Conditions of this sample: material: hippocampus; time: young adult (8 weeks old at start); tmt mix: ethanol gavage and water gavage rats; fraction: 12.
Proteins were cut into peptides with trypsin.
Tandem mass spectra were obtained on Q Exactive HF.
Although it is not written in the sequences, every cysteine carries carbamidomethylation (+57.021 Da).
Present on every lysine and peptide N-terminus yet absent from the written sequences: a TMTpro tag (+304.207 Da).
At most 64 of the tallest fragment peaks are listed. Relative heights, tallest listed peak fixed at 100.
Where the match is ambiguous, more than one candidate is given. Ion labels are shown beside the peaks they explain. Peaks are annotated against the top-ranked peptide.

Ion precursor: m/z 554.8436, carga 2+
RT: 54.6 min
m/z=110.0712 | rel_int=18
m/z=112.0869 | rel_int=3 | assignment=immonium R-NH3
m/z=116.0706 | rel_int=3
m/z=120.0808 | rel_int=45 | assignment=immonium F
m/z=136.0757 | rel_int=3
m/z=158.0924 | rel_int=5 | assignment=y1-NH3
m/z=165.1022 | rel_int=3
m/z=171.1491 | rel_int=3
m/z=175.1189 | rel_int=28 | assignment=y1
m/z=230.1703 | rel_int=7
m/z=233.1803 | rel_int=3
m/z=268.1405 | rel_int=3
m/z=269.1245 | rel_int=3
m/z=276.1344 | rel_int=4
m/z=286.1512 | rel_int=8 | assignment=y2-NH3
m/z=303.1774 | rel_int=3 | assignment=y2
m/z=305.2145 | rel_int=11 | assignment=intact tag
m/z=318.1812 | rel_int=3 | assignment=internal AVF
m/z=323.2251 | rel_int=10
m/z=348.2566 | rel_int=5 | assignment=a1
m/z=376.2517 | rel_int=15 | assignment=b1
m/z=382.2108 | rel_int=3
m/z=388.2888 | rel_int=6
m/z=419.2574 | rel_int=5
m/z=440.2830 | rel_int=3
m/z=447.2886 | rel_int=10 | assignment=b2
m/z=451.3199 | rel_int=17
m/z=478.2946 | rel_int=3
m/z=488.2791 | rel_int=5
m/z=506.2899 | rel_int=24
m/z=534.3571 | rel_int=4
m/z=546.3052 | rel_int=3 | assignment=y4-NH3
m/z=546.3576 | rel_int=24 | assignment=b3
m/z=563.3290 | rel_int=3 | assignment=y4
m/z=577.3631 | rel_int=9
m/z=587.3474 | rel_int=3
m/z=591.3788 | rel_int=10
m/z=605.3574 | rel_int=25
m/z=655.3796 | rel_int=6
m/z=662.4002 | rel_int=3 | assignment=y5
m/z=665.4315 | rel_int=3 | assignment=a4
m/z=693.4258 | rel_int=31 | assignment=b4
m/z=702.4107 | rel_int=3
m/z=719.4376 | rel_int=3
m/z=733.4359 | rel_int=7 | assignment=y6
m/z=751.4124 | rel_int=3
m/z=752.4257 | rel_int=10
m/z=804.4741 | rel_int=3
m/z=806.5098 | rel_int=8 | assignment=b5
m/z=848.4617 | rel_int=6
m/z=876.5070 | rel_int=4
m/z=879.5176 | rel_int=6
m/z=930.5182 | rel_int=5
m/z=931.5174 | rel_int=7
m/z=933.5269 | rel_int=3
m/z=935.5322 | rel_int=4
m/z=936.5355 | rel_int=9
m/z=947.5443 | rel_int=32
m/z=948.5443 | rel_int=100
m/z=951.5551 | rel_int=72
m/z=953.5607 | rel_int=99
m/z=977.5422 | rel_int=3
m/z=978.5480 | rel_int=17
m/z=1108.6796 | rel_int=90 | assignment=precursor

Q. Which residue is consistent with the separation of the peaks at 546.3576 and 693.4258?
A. The gap equals 147.0682 and corresponds to phenylalanine (F), which has a residue mass of 147.0684.

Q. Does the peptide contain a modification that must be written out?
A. No, none to report.

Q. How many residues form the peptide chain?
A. Number of residues: 7.

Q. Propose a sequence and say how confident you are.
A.
#1 AAVFIQR [firm]